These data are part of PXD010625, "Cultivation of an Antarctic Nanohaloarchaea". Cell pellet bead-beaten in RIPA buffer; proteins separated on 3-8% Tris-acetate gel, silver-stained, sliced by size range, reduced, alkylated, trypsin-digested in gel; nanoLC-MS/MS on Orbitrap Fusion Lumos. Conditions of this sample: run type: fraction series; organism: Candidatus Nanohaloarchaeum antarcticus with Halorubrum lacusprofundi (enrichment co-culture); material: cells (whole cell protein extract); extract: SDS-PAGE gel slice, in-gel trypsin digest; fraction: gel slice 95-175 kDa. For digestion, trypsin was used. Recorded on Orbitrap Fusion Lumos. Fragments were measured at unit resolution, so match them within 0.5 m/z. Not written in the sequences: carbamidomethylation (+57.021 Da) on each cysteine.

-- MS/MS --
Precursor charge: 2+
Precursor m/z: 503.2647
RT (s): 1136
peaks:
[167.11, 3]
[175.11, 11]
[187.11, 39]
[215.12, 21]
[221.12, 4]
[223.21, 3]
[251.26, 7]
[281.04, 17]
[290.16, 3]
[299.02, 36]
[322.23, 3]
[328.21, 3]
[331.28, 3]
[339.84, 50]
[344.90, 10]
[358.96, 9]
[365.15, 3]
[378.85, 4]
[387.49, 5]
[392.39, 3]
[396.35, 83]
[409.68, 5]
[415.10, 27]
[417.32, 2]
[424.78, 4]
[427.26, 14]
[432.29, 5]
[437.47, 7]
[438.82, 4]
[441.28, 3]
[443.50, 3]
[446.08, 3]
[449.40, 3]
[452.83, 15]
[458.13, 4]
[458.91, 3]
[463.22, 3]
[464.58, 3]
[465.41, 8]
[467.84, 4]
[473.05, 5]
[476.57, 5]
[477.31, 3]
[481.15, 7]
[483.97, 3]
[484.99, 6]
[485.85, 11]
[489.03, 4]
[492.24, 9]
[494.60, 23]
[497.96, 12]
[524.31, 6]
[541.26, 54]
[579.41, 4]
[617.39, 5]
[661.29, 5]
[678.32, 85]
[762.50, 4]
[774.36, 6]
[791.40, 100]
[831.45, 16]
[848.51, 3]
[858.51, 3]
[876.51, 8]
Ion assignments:
175.11 y1
290.16 y2
427.26 y3
541.26 y4
678.32 y5
339.84 y5^2
791.40 y6
396.35 y6^2
452.83 y7^2
215.12 b2
328.21 b3
465.41 b4
579.41 b5
358.96 b6^2
831.45 b7
524.31 y4-NH3
661.29 y5-NH3
774.36 y6-NH3
187.11 a2
494.60 prec-H2O^2
Rank 1: TILHNHDR
Estimated probability: 0.99
PTMs: none
Explained intensity: 67%
Cleavages seen: 7 of 7
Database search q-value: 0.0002
Neutral mass: 1004.515 Da